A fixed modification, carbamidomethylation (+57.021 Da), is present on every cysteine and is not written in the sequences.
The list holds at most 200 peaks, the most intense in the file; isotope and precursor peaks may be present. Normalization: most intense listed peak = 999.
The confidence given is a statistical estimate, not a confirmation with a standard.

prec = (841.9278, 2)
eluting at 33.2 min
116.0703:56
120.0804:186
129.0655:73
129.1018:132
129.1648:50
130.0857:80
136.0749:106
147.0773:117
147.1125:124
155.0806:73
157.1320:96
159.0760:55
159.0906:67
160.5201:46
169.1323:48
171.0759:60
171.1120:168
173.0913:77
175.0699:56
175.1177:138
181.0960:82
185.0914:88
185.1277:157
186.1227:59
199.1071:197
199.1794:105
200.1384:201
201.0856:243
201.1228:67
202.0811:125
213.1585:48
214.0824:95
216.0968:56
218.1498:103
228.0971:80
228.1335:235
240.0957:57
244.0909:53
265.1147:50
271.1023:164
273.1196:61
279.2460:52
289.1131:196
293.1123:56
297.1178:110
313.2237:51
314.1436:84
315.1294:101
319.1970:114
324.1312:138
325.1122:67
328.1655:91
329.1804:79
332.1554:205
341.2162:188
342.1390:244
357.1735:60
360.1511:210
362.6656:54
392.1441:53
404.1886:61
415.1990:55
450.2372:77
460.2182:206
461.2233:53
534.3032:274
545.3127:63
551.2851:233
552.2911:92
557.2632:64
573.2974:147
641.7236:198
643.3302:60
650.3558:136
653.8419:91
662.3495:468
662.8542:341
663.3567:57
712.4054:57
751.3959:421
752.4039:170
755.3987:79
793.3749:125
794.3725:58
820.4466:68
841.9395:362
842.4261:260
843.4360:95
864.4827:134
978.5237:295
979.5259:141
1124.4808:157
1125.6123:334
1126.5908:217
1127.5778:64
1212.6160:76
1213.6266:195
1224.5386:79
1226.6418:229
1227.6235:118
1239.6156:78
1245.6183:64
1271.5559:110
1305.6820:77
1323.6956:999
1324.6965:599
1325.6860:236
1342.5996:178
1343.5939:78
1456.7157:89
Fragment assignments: 147.11 [y1+]; 218.15 [y2+]; 319.20 [y3+]; 450.24 [y4+]; 551.29 [y5+]; 650.36 [y6+]; 751.40 [y7+]; 864.48 [y8+]; 978.52 [y9+]; 1226.64 [y11+]; 1323.70 [y12+]; 662.35 [y12++]; 175.07 [b2+]; 289.11 [b4+]; 360.15 [b5+]; 129.10 [y1-H2O+]; 130.09 [y1-NH3+]; 200.14 [y2-H2O+]; 201.12 [y2-NH3+]; 1305.68 [y12-H2O+]; 653.84 [y12-NH3++]; 214.08 [b3-H2O+]; 271.10 [b4-H2O+]; 342.14 [b5-H2O+]; 147.08 [a2+]; 332.16 [a5+]; 129.07 [internal-GA]; 155.08 [internal-TA-H2O]; 171.11 [internal-PT-CO]; 173.09 [internal-TA]; 181.10 [internal-PT-H2O]; 199.11 [internal-PT]; 202.08 [internal-SGG]; 228.13 [internal-NI]; 273.12 [internal-SGGA]; 329.18 [internal-NIT]; 460.22 [internal-PTFN]; 120.08 [imm. F]; 461.22 [internal-PTFN isotope]; 552.29 [y5+ isotope]; 662.85 [y12++ isotope]; 663.36 [y12++ 2nd isotope]; 752.40 [y7+ isotope]; 979.53 [y9+ isotope]; 1324.70 [y12+ isotope]
Leading candidate: SSGGAPTFNITVTMTAK
Probability correct: 0.99
Modified residues: none; Molecular formula: C72H119N19O25S; Theoretical neutral mass: 1681.8345 Da; Mass error: +3.9 ppm; Share of listed intensity explained: 54%; Protein's organism: Canis lupus; Precursor neutral mass: 1681.841 Da; Order taken from the database: T7-F8

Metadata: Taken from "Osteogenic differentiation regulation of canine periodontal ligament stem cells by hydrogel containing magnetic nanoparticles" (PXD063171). The material is from Canis lupus lupus. Sample details: material: periodontal ligament stem cells. Protease for the digest: trypsin. What were the spectra measured on? Q Exactive.